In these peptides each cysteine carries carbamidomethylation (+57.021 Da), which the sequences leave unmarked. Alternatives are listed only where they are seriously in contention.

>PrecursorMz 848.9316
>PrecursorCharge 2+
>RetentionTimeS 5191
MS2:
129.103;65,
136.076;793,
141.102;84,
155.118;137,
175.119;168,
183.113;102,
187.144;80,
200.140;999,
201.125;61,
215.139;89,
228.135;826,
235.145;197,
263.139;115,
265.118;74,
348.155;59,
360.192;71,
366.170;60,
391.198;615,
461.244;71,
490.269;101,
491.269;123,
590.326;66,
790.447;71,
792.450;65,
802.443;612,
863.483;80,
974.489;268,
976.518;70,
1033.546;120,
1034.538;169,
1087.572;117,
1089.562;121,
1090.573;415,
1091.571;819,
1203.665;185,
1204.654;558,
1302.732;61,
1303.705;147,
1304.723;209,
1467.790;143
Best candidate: ITYTMIGDPSQTLTR - 0.90
Mods: none
Calculated monoisotopic mass: 1695.8502 Da
Mass error: -0.9 ppm
Explained intensity: 25%
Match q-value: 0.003
Neutral mass: 1695.849 Da
Order taken from the database: I1-T2, Y3-M5, G7-D8, P9-T14
Matched peaks: immonium Y (136.076) | y1 (175.119) | a2 (187.144) | b2 (215.139) | b3-H2O (360.192) | b4-H2O (461.244) | y7 (802.443) | y9 (974.489) | y10 (1087.572)

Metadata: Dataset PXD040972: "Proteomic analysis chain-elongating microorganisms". Sample conditions: organism: Clostridium kluyveri-dominated enrichment culture; material: cell pellet; medium: mineral medium. Cleaved with trypsin. MS/MS on Q Exactive, fragmentation by HCD.